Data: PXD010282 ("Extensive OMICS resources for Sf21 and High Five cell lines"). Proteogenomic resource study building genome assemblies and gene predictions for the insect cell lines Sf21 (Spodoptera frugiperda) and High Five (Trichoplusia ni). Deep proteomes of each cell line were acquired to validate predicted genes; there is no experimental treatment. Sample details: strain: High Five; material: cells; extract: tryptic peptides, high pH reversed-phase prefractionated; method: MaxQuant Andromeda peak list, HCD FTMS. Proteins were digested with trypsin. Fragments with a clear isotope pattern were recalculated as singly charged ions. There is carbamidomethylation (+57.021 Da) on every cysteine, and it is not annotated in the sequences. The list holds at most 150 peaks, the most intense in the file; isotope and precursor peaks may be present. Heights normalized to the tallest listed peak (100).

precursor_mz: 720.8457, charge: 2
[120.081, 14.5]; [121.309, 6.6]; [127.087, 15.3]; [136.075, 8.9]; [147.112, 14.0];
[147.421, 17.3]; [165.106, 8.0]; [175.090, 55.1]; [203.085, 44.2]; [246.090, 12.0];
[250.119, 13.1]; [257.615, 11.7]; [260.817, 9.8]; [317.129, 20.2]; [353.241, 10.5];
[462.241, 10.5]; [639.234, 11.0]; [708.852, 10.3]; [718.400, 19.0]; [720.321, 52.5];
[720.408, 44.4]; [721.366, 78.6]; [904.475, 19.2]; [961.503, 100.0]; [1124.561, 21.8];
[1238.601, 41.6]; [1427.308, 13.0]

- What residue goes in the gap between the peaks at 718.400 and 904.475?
  Here the gap is 186.075, a match for tryptophan (W) with its residue mass of 186.079.

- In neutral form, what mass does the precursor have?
  (m/z − 1.00728) × 2 = 1439.677 Da.

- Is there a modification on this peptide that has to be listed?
  No, there is none to report.

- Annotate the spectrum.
  imm(Y) = 136.075 | y1 = 147.112 | a2 = 175.090 | b2 = 203.085 | internal-MN = 246.090 | b3 = 317.129 | y6 = 718.400 | y7 = 904.475 | y8 = 961.503 | y9 = 1124.561 | y10 = 1238.601

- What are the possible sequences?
  AMNYGWTEDLLK (99%)

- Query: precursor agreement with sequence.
  Using the theoretical m/z of 720.8450, one obtains an error of +0.9 ppm.